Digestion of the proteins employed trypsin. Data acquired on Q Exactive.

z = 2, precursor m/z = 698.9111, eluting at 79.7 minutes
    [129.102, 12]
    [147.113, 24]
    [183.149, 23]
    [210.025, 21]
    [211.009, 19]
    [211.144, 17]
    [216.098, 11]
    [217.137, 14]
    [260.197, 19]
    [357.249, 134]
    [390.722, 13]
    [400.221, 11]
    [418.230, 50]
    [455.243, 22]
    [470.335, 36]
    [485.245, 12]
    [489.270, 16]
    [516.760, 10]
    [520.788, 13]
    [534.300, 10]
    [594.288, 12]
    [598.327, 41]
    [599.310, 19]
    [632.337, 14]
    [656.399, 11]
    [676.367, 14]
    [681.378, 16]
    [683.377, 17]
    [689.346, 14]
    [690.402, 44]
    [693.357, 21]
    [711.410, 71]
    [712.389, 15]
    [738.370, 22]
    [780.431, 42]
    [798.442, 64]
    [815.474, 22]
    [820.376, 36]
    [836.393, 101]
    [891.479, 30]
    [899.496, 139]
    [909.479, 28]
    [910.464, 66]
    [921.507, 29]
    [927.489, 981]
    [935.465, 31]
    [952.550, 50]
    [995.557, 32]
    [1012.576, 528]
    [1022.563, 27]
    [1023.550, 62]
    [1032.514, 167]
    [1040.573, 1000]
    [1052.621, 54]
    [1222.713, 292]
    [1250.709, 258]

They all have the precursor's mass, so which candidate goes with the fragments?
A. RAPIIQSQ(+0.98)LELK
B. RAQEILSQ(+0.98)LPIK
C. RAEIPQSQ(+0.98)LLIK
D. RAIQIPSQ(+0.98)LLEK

It's B: RAQEILSQ(+0.98)LPIK. Matches among the b and y ions: 3 for A, 12 for B, 3 for C and 2 for D.

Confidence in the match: 99%
Matched peaks: y1 = 147.113, y2 = 260.197, y3 = 357.249, y4 = 470.335, b4 = 485.245, b5 = 598.327, b6 = 711.410, b7 = 798.442, b8 = 927.489, b9 = 1040.573, b9^2 = 520.788, b11 = 1250.709, y1-18 = 129.102, y11-18 = 1222.713, b7-18 = 780.431, b7-18^2 = 390.722, b8-18 = 909.479, b8-17 = 910.464, b8-18^2 = 455.243, b9-18 = 1022.563, b9-17 = 1023.550, a8 = 899.496, a9 = 1012.576, p-17^2 = 690.402, internal LP-28 = 183.149, internal LP = 211.144